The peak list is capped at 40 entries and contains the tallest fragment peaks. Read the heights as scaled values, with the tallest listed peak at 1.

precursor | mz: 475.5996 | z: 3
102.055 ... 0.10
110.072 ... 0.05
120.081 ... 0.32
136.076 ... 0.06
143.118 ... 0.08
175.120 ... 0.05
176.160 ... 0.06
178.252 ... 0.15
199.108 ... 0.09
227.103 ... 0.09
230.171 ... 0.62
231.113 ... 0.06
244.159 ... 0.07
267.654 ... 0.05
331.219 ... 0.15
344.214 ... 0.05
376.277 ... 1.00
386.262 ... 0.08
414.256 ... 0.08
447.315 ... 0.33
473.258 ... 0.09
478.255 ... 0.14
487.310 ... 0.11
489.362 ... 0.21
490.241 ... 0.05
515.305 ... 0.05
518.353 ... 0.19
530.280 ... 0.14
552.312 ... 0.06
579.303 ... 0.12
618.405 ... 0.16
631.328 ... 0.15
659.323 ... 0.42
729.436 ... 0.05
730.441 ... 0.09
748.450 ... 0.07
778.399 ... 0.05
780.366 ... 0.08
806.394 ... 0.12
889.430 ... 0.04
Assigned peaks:
m/z 376.277: y1
m/z 230.171: whole tag
m/z 659.323: b4
m/z 447.315: y2
m/z 120.081: Imm-F
m/z 518.353: y3
m/z 631.328: a4
m/z 530.280: b3
m/z 806.394: b5
m/z 102.055: Imm-E
m/z 473.258: b2
m/z 344.214: b1
m/z 778.399: a5
m/z 889.430: b6-H2O
Best match: (tmt)-NEGEFTAAK(tmt) (0.99)
Elemental formula: C57[13C]8H103N13[15N]2O20; Calculated monoisotopic mass: 1423.7713 Da; Precursor error: +4.0 ppm; Intensity explained: 61%; Bond coverage: 8 of 8; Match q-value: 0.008; Protein's organism: Desulfitobacterium hafniense; Observed mass: 1423.777 Da

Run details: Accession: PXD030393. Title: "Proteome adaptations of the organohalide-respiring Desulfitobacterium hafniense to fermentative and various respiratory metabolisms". The biological material was derived from Desulfitobacterium hafniense DCB-2. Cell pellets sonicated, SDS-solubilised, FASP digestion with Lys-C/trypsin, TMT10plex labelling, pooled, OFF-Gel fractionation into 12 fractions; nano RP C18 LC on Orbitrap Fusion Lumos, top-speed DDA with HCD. Sample conditions: strain: DCB-2; material: cells; extract: OFF-Gel peptide fraction; fraction: 02. enzyme=trypsin. Note that the data were acquired on Orbitrap Fusion Lumos with HCD fragmentation.